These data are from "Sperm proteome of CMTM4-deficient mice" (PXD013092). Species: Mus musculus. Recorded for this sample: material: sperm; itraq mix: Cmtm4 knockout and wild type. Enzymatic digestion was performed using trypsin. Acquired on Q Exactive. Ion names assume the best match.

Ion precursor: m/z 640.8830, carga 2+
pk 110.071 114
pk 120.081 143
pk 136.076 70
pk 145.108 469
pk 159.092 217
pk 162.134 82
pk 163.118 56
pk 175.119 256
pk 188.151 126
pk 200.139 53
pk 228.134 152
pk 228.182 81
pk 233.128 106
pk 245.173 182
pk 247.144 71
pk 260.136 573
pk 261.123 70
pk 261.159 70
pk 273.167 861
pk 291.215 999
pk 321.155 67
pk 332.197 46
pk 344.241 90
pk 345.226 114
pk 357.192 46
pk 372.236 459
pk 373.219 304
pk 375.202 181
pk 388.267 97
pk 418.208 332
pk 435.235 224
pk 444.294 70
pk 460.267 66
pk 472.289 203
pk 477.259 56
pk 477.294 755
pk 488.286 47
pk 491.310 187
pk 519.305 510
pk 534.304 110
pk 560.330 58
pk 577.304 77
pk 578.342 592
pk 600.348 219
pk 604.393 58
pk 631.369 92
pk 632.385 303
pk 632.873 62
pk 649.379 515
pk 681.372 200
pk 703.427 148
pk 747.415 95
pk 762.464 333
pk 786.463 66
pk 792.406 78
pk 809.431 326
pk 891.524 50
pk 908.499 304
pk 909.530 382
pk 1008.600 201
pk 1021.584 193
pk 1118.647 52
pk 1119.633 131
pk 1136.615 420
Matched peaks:
m/z 291.215: y1
m/z 273.167: b1
m/z 477.294: y2
m/z 578.342: y3
m/z 649.379: y4
m/z 519.305: b3
m/z 145.108: cleaved tag
m/z 372.236: b2
m/z 909.530: y6
m/z 762.464: y5
m/z 373.219: y5-NH3 2+
m/z 632.385: b4
m/z 159.092: imm. W
m/z 1008.600: y7
m/z 491.310: a3
m/z 245.173: a1
m/z 703.427: b5
m/z 120.081: imm. F
m/z 631.369: y4-H2O
m/z 344.241: a2
m/z 247.144: int VF
m/z 261.159: int FL
m/z 460.267: y2-NH3
m/z 786.463: b6-H2O
m/z 560.330: y3-H2O
m/z 604.393: a4
m/z 891.524: y6-H2O
m/z 332.197: int FLA
First choice: [iTRAQ4plex]-QVFLATWK[iTRAQ4plex] [0.99]
Modifications: an iTRAQ 4-plex tag on the N-terminus and an iTRAQ 4-plex tag on K8
Elemental formula: C57[13C]6H97N13[15N]2O13
Calculated monoisotopic mass: 1279.7532 Da
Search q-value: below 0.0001
Protein: AP-2 complex subunit beta (Ap2b1, Q9DBG3)
Protein's organism: Mus musculus
Stretches of unproven order: none